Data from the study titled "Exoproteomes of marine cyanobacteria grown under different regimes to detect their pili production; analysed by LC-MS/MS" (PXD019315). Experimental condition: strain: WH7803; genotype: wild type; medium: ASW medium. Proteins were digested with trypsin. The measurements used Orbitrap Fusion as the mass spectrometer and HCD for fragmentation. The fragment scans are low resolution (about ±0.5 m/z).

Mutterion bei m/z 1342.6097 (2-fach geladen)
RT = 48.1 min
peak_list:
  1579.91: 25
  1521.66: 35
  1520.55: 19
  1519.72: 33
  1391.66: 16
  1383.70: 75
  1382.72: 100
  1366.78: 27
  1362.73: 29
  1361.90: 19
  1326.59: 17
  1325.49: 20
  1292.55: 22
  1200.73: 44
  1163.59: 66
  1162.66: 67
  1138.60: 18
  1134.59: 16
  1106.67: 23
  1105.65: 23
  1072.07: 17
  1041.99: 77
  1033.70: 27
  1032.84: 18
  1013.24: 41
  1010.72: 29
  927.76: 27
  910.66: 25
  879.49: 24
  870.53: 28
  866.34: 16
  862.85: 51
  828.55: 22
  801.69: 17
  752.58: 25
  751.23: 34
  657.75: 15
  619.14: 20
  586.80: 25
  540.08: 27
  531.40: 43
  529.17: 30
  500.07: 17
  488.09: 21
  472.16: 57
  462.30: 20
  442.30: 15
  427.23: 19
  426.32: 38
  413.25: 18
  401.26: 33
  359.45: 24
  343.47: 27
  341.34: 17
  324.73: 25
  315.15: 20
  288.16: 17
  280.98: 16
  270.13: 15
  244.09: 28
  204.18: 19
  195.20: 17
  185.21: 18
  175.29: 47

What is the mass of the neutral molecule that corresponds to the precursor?
M = (m/z − 1.00728) × 2 = 2683.205 Da.

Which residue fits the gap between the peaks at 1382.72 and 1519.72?
Gap 137.00: histidine (H), residue mass 137.06.

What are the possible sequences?
1. TAIDAMGTAEGFHGYGPEQGYGWLR | 99%

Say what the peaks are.
175.29 [y1], 288.16 [y2], 401.26 [b4], 472.16 [b5], 531.40 [y4], 862.85 [y15^2+], 879.49 [y7], 1013.24 [y18^2+], 1105.65 [y9], 1162.66 [y10], 1382.72 [y12], 1383.70 [y12 isotope], 1519.72 [y13], 1520.55 [y13 isotope]

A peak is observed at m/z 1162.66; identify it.
Assignment for m/z 1162.66: y10, i.e. the last 10 residues (GPEQGYGWLR), charge 1+.

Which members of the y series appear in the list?
y1, y2, y4, y7, y9, y10, y12, y13, y15 and y18.

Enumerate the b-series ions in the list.
b4 and b5.

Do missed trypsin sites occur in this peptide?
No missed sites.